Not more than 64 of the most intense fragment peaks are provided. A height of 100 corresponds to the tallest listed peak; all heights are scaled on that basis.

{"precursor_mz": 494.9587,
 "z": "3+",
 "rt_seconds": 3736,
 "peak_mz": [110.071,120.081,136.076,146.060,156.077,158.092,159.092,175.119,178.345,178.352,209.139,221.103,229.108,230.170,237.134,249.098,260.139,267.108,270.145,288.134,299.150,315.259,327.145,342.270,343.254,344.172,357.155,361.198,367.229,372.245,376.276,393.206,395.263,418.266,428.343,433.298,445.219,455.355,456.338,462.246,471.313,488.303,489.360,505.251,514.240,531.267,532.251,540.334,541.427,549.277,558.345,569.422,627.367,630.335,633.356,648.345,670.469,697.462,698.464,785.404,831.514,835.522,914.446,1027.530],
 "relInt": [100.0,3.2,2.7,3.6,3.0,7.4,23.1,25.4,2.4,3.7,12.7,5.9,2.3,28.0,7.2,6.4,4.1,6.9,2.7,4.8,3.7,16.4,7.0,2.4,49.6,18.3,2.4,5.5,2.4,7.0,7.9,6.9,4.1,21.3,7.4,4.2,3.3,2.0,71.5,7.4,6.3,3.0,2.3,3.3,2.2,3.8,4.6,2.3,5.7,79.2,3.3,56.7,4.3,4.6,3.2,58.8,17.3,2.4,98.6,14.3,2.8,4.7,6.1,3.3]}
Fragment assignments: 175.119 -> y1 +R; 361.198 -> y2 +W; 462.246 -> y3 +T; 549.277 -> y4 +S; 648.345 -> y5 +V; 785.404 -> y6 +H; 393.206 -> y6^2; 914.446 -> y7 +E; 1027.530 -> y8 +L; 343.254 -> b1 +(tmt)-I; 456.338 -> b2 +I; 569.422 -> b3 +L; 698.464 -> b4 +E; 835.522 -> b5 +H; 418.266 -> b5^2; 158.092 -> y1-17; 344.172 -> y2-17; 445.219 -> y3-17; 531.267 -> y4-18; 532.251 -> y4-17; 630.335 -> y5-18; 315.259 -> a1; 428.343 -> a2; 541.427 -> a3; 670.469 -> a4; 209.139 -> internal-HV-28; 237.134 -> internal-HV; 249.098 -> internal-EH-18; 260.139 -> internal-TW-28; 267.108 -> internal-EH; 288.134 -> internal-TW; 110.071 -> H immonium; 159.092 -> W immonium; 230.170 -> cleaved tag
Proposed sequence: (tmt)-IILEHVSTWR (0.99)
Mass error: -1.0 ppm
Intensity explained: 88%
Bonds covered: 9 of 9
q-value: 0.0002
Organism: Homo sapiens
Order not fixed by the main ion series: none

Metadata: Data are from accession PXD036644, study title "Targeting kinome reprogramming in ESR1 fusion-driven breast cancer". Species in the dataset: Homo sapiens and Mus musculus. Experimental condition: material: patient-derived xenograft tumor; clinical group: ER-positive breast cancer; fraction: 05. The digestion used trypsin. Tandem mass spectra were obtained on LTQ Orbitrap by means of HCD fragmentation.